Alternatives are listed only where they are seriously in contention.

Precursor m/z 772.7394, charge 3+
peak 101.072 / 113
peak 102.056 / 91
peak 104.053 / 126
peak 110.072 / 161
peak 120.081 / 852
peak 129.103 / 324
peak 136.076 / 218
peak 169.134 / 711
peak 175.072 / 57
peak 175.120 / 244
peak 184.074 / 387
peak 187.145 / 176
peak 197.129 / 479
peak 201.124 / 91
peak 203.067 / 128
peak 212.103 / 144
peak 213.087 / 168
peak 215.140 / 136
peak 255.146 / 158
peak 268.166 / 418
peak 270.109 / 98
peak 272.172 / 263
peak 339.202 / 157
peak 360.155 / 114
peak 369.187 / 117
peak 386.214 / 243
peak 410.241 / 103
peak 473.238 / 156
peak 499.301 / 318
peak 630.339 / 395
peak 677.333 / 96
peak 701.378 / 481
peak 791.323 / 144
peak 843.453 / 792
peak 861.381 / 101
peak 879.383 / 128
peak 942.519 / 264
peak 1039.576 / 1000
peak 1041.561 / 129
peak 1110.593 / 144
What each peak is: 175.120 -> y1 +R; 272.172 -> y2 +P; 386.214 -> y3 +N; 499.301 -> y4 +L; 630.339 -> y5 +M; 701.378 -> y6 +A; 843.453 -> y8 +AA; 942.519 -> y9 +V; 1039.576 -> y10 +P; 203.067 -> b2 +SD; 879.383 -> b8; 255.146 -> y2-NH3; 369.187 -> y3-NH3; 861.381 -> b8-H2O; 175.072 -> a2; 169.134 -> int PV-CO; 187.145 -> int IT-CO; 197.129 -> int PV; 212.103 -> int NP; 213.087 -> int PD; 215.140 -> int IT; 268.166 -> int APV; 270.109 -> int GPD; 339.202 -> int APVA; 360.155 -> int PDF; 410.241 -> int PVAAA; 473.238 -> int PDFL; 104.053 -> immonium M; 120.081 -> immonium F
Possible sequences:
1. SDFGPDFLITLAPVAAAMLNPR (confidence 0.99)
PTMs: none
Molecular formula: C106H166N26O30S
Monoisotopic mass: 2315.1984 Da
Mass error: -0.9 ppm
Species: Neurospora crassa
Precursor neutral mass: 2315.196 Da
Order taken from the database: S1-D2, F3-L8, I9-A12

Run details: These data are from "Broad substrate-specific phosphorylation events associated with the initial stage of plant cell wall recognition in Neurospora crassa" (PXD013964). The specimen is from Neurospora crassa. The sample: strain: FGSC 2489; genotype: wild type; medium: Vogel's salts, pre-grown on 2% sucrose; treatment: cellobiose; dose: 0.5%; time: 2 minute. Proteolytic enzyme: trypsin. The instrument was Q Exactive.